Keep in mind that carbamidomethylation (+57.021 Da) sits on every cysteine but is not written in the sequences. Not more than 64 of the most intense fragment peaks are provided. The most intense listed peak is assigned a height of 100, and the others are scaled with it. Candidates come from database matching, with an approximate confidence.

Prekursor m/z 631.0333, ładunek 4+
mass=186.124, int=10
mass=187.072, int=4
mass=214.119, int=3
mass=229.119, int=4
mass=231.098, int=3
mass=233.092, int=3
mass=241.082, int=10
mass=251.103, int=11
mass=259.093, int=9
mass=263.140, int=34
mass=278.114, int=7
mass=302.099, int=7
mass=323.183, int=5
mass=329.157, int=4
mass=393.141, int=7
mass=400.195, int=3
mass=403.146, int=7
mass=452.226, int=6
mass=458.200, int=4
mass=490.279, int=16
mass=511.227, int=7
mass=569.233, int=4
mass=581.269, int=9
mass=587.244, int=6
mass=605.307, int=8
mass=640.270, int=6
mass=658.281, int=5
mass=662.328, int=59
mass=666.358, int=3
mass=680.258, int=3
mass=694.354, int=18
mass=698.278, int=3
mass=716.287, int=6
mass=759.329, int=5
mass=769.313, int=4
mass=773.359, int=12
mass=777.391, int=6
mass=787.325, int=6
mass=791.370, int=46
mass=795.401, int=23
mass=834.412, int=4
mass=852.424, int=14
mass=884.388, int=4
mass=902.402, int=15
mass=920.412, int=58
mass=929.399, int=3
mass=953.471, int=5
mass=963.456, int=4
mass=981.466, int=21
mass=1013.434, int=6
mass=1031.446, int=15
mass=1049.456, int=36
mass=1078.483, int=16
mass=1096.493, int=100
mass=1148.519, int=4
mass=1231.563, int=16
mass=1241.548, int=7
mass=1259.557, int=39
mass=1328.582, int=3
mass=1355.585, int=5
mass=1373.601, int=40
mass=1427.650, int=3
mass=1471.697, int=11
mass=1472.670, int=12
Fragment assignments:
263.140 → y2 +PF
490.279 → y4 +RA
605.307 → y5 +D
662.328 → y6 +G
791.370 → y7 +E
920.412 → y8 +E
1049.456 → y9 +E
1148.519 → y10 +V
186.124 → b2 +KG
323.183 → b3 +H
452.226 → b4 +E
581.269 → b5 +E
694.354 → b6 +L
795.401 → b7 +T
852.424 → b8 +G
981.466 → b9 +E
1096.493 → b10 +D
1259.557 → b11 +Y
1373.601 → b12 +N
1472.670 → b13 +V
773.359 → y7-H2O
902.402 → y8-H2O
1031.446 → y9-H2O
777.391 → b7-H2O
834.412 → b8-H2O
963.456 → b9-H2O
1078.483 → b10-H2O
1241.548 → b11-H2O
1355.585 → b12-H2O
666.358 → a6
953.471 → a9
1231.563 → a11
187.072 → GE internal
214.119 → NV internal
229.119 → VE internal
231.098 → EE-CO internal
241.082 → EE-H2O internal
259.093 → EE internal
278.114 → YN internal
302.099 → GED internal
329.157 → GDR internal
393.141 → DYN internal
400.195 → GDRA internal
403.146 → TGED internal
458.200 → EGDR internal
Putative IDs:
1. KGHEELTGEDYNVEEEGDRAPF | near certain
Theoretical neutral mass: 2520.1041 Da; Precursor error: +0.0 ppm; Matched intensity: 88%; Backbone bonds with an ion: 18 of 21; Protein match: Large ribosomal subunit protein uL18 (rpl-5, P49405); Protein positions: 120-141; Species: Caenorhabditis elegans; Neutral mass: 2520.104 Da

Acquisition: The sample material stems from Caenorhabditis elegans. Sample conditions: strain: syp-4::ha(ie29); gfp::cosa-1(meIs8); genotype: HA-tagged SYP-4, GFP-tagged COSA-1; material: meiotic nuclei from germline; time: young adult (48 hours after L1); medium: peptone-enriched nematode growth medium with E. coli OP50; treatment: bait: anti-HA antibody (SYP-4::HA); extract: anti-HA immunoprecipitation, in-gel digestion. Proteins were proteolysed with chymotrypsin.